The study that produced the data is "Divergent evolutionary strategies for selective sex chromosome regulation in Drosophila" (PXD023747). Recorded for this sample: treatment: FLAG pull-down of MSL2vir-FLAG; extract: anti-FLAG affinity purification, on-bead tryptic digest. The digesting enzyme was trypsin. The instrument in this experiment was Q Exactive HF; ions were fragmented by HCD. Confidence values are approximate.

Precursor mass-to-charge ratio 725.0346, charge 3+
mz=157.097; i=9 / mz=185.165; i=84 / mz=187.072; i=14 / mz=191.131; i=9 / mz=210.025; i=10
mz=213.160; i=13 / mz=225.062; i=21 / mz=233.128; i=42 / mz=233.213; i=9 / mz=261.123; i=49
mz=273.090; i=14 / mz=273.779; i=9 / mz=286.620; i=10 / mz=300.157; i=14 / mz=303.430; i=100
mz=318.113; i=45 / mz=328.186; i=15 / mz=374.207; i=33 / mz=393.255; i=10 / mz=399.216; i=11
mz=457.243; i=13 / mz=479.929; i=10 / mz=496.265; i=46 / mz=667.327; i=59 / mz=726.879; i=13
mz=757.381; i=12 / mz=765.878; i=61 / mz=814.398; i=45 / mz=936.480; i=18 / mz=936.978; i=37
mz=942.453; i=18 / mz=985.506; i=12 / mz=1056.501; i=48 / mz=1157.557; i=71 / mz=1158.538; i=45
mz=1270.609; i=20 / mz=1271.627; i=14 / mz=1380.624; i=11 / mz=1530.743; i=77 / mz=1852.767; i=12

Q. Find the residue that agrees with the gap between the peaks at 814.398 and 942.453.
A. It works out to 128.055, which fits glutamine (Q) (residue mass 128.059).

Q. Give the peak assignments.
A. 496.265 y4; 667.327 y6 +GN; 814.398 y7 +F; 942.453 y8 +Q; 1056.501 y9 +N; 1157.557 y10 +T; 1270.609 y11 +L; 1530.743 y13 +PY; 765.878 y13(2+); 213.160 b2 +VL; 328.186 b3 +D; 399.216 b4 +A; 185.165 a2; 187.072 internal DA; 233.128 internal PY-CO; 261.123 internal PY; 300.157 internal LDA; 318.113 internal DAM; 374.207 internal LPY; 457.243 internal LTNQ

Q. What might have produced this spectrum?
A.
1) VLDAMLPYLTNQFGNPHSR - secure, 99%

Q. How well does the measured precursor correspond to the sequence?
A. The mass error is +1.5 ppm, as the calculated m/z is 725.0335.

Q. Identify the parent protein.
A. cysteine desulfurase (Dvir\GJ17504, B4LQW5), residues 83 to 101.

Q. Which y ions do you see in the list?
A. y4, y6, y7, y8, y9, y10, y11 and y13.

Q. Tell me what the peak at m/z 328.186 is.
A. m/z 328.186 represents b3, namely the first 3 residues (VLD), charge 1+.